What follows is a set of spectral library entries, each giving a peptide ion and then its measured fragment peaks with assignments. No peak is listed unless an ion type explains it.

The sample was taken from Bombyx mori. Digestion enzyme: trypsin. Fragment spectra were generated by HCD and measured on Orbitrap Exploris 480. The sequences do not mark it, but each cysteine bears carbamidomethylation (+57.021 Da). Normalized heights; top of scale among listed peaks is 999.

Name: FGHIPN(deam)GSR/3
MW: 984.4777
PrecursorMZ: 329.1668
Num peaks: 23
110.072 485 imm. H
112.087 30 imm. R-NH3
120.081 999 imm. F
158.093 61 y1-NH3
167.094 77 int(GH-CO)
175.119 178 y1
195.088 544 int(GH)
213.088 54 int(PN(deam))
262.151 36 y2
266.130 135 y5^2+
308.172 138 int(GHI)
314.163 28 a3
319.173 467 y3
324.147 56 b3-H2O
342.157 429 b3
417.176 29 y4-NH3
427.248 42 a4
434.200 279 y4
455.241 37 b4
513.243 65 y5-H2O
514.232 38 y5-NH3
531.253 473 y5
644.338 95 y6
Posterior probability: 99%